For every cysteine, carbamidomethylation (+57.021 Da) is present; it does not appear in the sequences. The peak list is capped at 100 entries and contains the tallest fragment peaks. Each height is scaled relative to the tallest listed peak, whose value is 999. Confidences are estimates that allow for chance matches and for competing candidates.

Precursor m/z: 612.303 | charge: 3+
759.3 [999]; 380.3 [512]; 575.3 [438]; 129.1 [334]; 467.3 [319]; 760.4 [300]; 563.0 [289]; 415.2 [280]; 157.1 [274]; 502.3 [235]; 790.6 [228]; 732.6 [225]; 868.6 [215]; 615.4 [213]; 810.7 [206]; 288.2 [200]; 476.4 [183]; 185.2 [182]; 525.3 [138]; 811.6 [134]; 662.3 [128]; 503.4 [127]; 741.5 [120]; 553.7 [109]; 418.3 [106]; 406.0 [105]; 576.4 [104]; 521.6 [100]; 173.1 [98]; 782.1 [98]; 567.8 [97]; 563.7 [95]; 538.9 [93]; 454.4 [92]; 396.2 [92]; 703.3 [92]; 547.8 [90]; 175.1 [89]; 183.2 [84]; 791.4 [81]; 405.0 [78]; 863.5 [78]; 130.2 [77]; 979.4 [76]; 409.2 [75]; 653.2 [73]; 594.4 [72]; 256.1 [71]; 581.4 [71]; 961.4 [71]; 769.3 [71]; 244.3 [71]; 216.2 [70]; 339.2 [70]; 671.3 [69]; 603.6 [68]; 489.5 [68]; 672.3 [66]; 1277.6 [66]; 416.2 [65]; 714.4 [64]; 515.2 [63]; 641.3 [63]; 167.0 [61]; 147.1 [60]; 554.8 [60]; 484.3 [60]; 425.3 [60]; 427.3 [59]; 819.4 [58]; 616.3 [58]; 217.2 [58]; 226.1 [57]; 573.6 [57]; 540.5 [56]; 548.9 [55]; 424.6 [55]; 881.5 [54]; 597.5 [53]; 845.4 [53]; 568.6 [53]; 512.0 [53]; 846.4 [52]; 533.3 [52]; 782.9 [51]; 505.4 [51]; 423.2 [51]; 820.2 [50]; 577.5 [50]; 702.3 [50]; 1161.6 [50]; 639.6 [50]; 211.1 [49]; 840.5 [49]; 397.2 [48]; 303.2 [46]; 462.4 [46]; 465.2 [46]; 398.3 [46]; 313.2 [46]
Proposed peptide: VGVSSKPDSS(+79.97)PVLSPGNK [very likely]; VGVSSKPDS(+79.97)SPVLSPGNK [long shot]
Mods: phosphorylation on S10 | Calculated monoisotopic mass: 1833.8874 Da | Protein: Misshapen-like kinase 1 (MINK1, Q8N4C8) | Residues: 769-786 | Organism: Homo sapiens
Peak labels (best match): a2 or y1-H2O at 129.1, y1 at 147.1, b2 at 157.1, b3 at 256.1, y4 at 415.2, y4 isotope at 416.2, y5 at 502.3, y10++ at 533.3, y6 at 615.4, y6 isotope at 616.3, b14-H3PO4++ at 662.3, y13++ at 703.3, y7 at 714.4, y15-H3PO4++ at 741.5, b15++ at 759.3, y15++ at 790.6, y17++ at 868.6, y9-NH3 at 961.4, y12 at 1277.6

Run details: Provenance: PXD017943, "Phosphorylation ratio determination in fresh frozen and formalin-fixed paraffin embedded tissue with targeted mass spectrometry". Sampled organism(s): Homo sapiens. Recorded for this sample: material: fresh frozen brain tissue; clinical group: normal brain. The instrument in this experiment was Orbitrap Fusion Lumos. Expect fragment mass errors of up to 0.5 m/z.